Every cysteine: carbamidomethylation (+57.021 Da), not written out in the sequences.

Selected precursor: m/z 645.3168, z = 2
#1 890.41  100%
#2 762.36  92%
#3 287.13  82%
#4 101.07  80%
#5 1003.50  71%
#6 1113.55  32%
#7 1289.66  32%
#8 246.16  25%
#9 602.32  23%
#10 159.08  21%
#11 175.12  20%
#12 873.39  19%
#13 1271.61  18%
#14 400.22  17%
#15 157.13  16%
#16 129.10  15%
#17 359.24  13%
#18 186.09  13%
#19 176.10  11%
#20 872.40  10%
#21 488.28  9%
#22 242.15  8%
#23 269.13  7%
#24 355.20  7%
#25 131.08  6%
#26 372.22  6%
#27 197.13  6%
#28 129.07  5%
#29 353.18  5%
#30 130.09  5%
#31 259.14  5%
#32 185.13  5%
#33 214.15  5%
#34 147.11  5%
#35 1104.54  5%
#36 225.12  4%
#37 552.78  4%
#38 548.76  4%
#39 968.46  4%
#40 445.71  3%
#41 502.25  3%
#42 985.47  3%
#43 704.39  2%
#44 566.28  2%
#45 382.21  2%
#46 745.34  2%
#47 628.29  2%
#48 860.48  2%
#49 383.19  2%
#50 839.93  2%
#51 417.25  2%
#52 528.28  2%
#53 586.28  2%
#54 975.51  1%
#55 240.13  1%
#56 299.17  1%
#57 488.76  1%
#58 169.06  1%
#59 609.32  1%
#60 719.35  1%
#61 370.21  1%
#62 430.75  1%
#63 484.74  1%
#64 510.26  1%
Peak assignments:
y(7)+ 890.41
y(6)+ 762.36
b(3)+ 287.13
Q immonium 101.07
y(8)+ 1003.50
y(9)-H2O+ 1113.55
y(2)+ 246.16
y(5)+ 602.32
b(2)+ 159.08
y(1)+ 175.12
y(7)-NH3+ 873.39
b(4)+ 400.22
int. IA-CO 157.13
y(3)+ 359.24
int. GQ 186.09
y(7)-H2O+ 872.40
y(4)+ 488.28
int. QL 242.15
b(3)-H2O+ 269.13
a(2)+ 131.08
a(4)+ 372.22
a(3)+ 259.14
int. IA 185.13
int. QL-CO 214.15
y(7)++ 445.71
y(8)++ 502.25
y(9)++ 566.28
b(4)-H2O+ 382.21
y(6)-NH3+ 745.34
b(4)-NH3+ 383.19
b(5)+ 528.28
y(10)-NH3++ 586.28
int. GQL 299.17
int. QLQ 370.21
b(5)-H2O+ 510.26
Best candidate: TGQLQCNEIAR
Match confidence: secure, 99%
Also possible: none in contention
Molecular formula: C51H88N18O19S
Intensity explained: 82%
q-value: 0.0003
Source protein: Gelsolin-like domain-containing protein (NEMVEDRAFT_v1g243391, A7S7K4)
Position in protein: 283-293
Taxon: Nematostella vectensis
Order not shown by the fragments: T1-G2

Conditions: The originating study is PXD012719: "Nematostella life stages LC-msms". The biological source of the sample is Nematostella vectensis. The proteins underwent trypsin digestion. These spectra were measured on Q Exactive. Fragments with a clear isotope pattern were recalculated as singly charged ions.